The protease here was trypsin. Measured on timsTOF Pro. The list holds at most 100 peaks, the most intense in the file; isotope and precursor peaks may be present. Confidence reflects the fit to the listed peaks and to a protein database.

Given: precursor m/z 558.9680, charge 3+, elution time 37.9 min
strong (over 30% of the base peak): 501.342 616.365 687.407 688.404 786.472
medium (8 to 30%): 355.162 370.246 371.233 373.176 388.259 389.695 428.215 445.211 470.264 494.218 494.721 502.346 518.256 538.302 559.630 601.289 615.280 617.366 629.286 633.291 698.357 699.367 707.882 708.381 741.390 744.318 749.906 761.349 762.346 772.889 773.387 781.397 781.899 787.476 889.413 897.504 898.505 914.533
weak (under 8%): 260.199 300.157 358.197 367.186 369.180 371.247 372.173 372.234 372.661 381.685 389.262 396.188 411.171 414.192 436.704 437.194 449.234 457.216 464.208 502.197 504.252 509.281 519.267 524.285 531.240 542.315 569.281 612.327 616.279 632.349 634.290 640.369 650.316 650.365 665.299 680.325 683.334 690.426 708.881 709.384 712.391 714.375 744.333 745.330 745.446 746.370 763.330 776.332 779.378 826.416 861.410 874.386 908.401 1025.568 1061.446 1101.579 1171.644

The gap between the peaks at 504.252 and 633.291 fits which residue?
With a residue mass of 129.043, glutamate (E) matches the gap of 129.039.

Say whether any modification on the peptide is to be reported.
Yes. Modification entry: oxidation on M2.

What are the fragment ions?
260.20 is y2 +LK; 388.26 is y3 +Q; 501.34 is y4 +L; 616.37 is y5 +D; 687.41 is y6 +A; 786.47 is y7 +V; 914.53 is y8 +Q; 1171.64 is y10 +EQ; 650.37 is y11^2+ +K; 707.88 is y12^2+ +D; 781.40 is y13^2+ +M[Oxidation]; 504.25 is b4; 633.29 is b5 +E; 761.35 is b6 +Q; 889.41 is b7 +Q; 445.21 is b7^2+; 370.25 is y3-H2O; 371.23 is y3-NH3; 897.50 is y8-NH3; 1025.57 is y9-NH3; 699.37 is y12-NH3^2+; 772.89 is y13-NH3^2+; 615.28 is b5-H2O; 744.32 is b6-NH3; 372.17 is b6-H2O^2+; 372.66 is b6-NH3^2+; 436.70 is b7-NH3^2+; 300.16 is int(ADL); 355.16 is int(DKE-H2O); 373.18 is int(DKE); 428.22 is int(ADLQ); 470.26 is int(DLQL); 371.25 is y3-H2O iso1; 389.26 is y3 iso1; 502.35 is y4 iso1; 616.28 is b5-H2O iso1; 617.37 is y5 iso1; 634.29 is b5 iso1; 688.40 is y6 iso1; 708.38 is y12^2+ iso1; 708.88 is y12^2+ iso2; 709.38 is y12^2+ iso3; 762.35 is b6 iso1; 773.39 is y13-NH3^2+ iso1; 781.90 is y13^2+ iso1; 787.48 is y7 iso1; 898.51 is y8-NH3 iso1

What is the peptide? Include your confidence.
LM[Oxidation]DKEQQVADLQLK
Estimated confidence: confident
Not ruled out: none

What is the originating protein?
Early endosome antigen 1 (EEA1, Q15075), residues 448 to 461.